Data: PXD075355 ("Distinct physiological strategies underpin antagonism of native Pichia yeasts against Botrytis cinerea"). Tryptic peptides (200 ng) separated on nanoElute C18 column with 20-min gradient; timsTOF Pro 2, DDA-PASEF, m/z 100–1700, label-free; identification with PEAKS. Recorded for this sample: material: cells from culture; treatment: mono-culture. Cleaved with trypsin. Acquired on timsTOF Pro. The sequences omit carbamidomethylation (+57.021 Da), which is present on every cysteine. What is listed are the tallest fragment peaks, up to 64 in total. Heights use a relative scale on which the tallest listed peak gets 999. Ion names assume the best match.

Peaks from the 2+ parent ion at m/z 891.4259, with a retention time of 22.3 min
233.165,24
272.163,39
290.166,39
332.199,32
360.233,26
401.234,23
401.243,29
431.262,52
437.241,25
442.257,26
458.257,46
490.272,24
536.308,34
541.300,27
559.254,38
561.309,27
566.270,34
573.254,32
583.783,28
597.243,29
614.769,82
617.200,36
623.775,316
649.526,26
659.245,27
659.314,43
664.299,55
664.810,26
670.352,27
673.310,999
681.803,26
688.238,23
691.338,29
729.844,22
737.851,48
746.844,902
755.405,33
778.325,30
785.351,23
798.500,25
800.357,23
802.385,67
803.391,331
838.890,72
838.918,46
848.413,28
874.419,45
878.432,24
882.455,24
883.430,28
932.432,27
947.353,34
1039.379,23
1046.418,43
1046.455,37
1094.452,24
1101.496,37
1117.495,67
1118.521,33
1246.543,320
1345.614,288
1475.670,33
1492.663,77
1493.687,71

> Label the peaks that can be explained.
290.166	y3 +IAS
437.241	y4 +F
536.308	y5 +V
401.243	b4
458.257	b5 +G
802.385	b8 +TQD
1046.455	b10 +ED
1117.495	b11 +A
1246.543	b12 +E
1345.614	b13 +V
1492.663	b14 +F
272.163	y3-H2O
541.300	b6-H2O
670.352	b7-NH3
785.351	b8-NH3
1475.670	b14-NH3
431.262	internal VFIA

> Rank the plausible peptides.
ISVTGTQDEDAEVFIAS (confident)

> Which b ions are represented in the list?
b4, b5, b8, b10, b11, b12, b13 and b14.